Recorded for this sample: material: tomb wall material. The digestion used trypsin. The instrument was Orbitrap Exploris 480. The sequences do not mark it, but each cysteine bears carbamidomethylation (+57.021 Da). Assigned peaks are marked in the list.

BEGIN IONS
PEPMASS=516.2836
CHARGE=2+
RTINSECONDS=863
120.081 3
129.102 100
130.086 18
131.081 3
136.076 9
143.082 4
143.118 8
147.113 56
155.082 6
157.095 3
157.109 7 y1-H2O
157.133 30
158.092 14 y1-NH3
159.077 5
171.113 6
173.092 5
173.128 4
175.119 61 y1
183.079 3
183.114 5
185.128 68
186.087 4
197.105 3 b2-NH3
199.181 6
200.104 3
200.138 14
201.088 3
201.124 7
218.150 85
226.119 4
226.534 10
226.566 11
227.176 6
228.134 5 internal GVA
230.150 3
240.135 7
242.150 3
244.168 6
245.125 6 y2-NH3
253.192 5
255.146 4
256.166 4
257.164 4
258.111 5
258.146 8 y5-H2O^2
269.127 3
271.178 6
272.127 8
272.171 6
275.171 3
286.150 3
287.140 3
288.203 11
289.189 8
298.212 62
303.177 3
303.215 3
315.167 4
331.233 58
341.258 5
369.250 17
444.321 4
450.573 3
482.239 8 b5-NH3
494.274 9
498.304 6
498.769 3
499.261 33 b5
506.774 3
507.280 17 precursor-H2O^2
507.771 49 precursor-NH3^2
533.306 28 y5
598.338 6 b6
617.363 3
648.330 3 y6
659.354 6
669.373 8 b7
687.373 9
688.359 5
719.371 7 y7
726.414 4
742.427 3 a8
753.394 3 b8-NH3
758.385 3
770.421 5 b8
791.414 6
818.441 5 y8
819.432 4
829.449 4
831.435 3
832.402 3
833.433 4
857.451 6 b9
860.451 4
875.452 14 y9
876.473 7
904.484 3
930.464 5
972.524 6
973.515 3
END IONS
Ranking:
  RGVADVATSR [almost certain]
Molecular formula: C41H74N16O15
Monoisotopic mass: 1030.5520 Da
Neutral mass: 1030.553 Da